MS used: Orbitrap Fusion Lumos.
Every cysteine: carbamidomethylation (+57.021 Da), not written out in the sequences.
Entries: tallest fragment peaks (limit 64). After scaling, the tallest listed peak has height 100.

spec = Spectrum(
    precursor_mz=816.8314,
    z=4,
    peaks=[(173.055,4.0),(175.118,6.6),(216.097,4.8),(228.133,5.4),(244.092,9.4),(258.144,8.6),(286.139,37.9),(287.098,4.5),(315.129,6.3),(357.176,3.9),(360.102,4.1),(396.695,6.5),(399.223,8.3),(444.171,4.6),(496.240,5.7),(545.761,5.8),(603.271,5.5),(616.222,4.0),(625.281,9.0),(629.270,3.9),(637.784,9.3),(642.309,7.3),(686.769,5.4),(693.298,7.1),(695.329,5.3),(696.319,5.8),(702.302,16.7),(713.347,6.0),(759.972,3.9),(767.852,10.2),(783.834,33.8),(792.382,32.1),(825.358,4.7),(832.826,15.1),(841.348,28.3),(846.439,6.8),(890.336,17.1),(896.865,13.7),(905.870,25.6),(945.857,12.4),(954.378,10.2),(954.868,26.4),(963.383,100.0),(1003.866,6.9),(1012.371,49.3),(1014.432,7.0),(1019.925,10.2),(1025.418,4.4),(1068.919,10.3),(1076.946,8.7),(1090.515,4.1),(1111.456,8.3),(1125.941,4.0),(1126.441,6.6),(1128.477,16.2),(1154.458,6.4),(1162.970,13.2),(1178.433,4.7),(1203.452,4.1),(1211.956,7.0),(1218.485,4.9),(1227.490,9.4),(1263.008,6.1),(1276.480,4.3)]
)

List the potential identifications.
DGLLNEAEGDNIDEDYES[Phospho]DEDEERKER
Match probability: 0.99

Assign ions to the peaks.
ion	m/z
y15-H3PO4++	963.383
y15++	1012.371
b3+	286.139
y12-H3PO4++	783.834
y13-H3PO4++	841.348
y14++	954.868
y14-H3PO4++	905.870
y13++	890.336
y11-H3PO4++	702.302
b11+	1128.477
y12++	832.826
y19-H3PO4++	1162.970
y14-H2O++	945.857
y16++	1068.919
y16-H3PO4++	1019.925
internal NE	244.092
y20-H3PO4++	1227.490
y10-H3PO4++	637.784
b6-NH3+	625.281
y17-H3PO4++	1076.946
a3+	258.144
b4+	399.223
b11-NH3+	1111.456
b6+	642.309
y19++	1211.956
b10+	1014.432
y15-NH3++	1003.866
y6+	846.439
y1+	175.118
y17++ iso1	1126.441
internal NEA	315.129
y21-H3PO4++	1263.008
b7+	713.347
b7-NH3+	696.319
y8++	545.761
b5-NH3+	496.240
y9++	603.271
internal LN	228.133
y10++	686.769
b7-H2O+	695.329
internal NE-CO	216.097
b8-NH3+	825.358
internal NEAE	444.171
internal GDN	287.098
y20++	1276.480
y8+	1090.515
y19-NH3++	1203.452
internal DED	360.102
y17++	1125.941
b2+	173.055
internal LNE	357.176

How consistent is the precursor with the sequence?
Taking 816.8298 as the calculated m/z, the error equals +2.0 ppm.

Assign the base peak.
m/z 963.383 is assigned as y15-H3PO4++, that is, the last 15 residues (DEDYESDEDEERKER), charge 2+ after loss of phosphoric acid.

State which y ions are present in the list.
y1, y6, y8, y9, y10, y12, y13, y14, y15, y16, y17, y19 and y20.